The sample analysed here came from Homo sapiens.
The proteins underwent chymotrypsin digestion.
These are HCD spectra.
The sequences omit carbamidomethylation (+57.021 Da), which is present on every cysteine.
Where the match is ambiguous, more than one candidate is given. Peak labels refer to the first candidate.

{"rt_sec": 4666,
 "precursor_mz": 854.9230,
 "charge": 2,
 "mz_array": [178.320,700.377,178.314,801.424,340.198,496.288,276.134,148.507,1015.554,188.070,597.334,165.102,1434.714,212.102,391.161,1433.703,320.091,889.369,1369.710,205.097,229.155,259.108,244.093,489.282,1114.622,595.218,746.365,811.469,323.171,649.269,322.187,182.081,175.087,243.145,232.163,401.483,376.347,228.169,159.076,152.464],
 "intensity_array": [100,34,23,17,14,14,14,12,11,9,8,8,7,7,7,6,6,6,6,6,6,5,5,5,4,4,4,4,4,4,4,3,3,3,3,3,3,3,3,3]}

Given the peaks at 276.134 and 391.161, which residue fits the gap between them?
A difference of 115.027 is observed; it matches aspartate (D), residue mass 115.027.

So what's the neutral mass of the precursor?
It comes to 1707.831 Da, via (m/z − 1.00728) × 2.

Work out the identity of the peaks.
ion	m/z
y1	205.10
y4	489.28
y6	700.38
y7	801.42
y9	1015.55
y10	1114.62
y13	1433.70
b2	276.13
b3	391.16
b5	595.22
y13-CH4SO	1369.71
b2-NH3	259.11
internal DGM[Oxidation]	320.09
internal PNK	340.20
internal PNKGV	496.29
y13 isotope	1434.71

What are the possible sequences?
1. FQDGM[Oxidation]VTLTPNKGVW, probability 99%

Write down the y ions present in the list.
y1, y4, y6, y7, y9, y10 and y13.